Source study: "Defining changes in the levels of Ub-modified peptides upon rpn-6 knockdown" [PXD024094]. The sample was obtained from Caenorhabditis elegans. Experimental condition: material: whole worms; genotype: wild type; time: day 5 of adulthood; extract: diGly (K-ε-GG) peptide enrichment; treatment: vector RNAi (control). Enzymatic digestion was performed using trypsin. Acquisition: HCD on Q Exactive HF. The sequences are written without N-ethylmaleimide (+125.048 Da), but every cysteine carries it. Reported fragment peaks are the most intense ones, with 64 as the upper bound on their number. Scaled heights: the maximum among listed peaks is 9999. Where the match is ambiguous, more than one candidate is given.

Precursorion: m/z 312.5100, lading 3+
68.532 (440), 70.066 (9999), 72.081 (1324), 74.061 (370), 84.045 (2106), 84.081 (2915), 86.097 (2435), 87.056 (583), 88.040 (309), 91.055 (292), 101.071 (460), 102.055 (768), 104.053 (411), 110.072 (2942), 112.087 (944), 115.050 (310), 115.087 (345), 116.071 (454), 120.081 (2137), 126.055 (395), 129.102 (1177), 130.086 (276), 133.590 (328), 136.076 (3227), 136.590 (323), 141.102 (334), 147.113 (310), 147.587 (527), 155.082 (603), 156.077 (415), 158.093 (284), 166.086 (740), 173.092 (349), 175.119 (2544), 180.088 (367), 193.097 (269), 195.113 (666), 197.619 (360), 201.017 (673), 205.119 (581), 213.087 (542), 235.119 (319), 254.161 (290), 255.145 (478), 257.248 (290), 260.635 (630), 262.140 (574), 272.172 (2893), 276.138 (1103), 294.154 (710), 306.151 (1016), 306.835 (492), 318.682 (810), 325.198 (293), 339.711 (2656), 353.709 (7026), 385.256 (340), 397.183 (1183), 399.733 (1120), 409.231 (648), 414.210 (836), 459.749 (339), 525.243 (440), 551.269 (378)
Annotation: 175.119: y1+, 272.172: y2+, 136.590: y2++, 385.256: y3+, 399.733: y6++, 147.587: b2++, 551.269: b4+, 276.138: b4++, 158.093: y1-NH3+, 254.161: y2-H2O+, 255.145: y2-NH3+, 306.835: p-NH3+++, 414.210: internal-RQE, 70.066: imm(P), 84.045: imm(E-H2O), 86.097: imm(L/I), 101.071: imm(Q), 102.055: imm(E), 110.072: imm(H), 112.087: imm(R-NH3)
Interpretation: HRQEIPR
P(correct): 95%
Formula: C39H66N16O11
Mass error: -1.6 ppm
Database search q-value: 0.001
Taxon: Caenorhabditis elegans
Residues the ladder does not order: Q3-E4